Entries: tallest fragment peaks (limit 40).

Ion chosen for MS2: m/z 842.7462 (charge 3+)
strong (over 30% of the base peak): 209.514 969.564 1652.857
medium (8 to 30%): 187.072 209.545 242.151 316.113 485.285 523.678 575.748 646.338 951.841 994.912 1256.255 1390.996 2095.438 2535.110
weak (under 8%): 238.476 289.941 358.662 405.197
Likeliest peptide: ADELDDSKPPPSSSMPLILQEEK 0.90
PTMs: none
Chemical formula: C108H176N26O41S
Mass error: -1.6 ppm
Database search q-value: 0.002
Taxon: Homo sapiens
Order not shown by the fragments: A1-D2, L4-K8, P9-M15, P16-I18, L19-Q20, E21-K23
Fragment annotation: b2 187.072 | int. LQ 242.151 | b3 316.113 | y3 405.197 | y8^2+ 485.285 | y5 646.338 | y8 969.564 | y15 1652.857

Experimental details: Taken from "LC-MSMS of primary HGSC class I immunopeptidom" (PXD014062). The sample was obtained from Homo sapiens. Sample conditions: material: ovarian tumor tissue; clinical group: high-grade serous ovarian carcinoma; extract: MHC class I immunoprecipitated peptides (W6/32). No protease was used to prepare these peptides. Instrument: Q Exactive HF.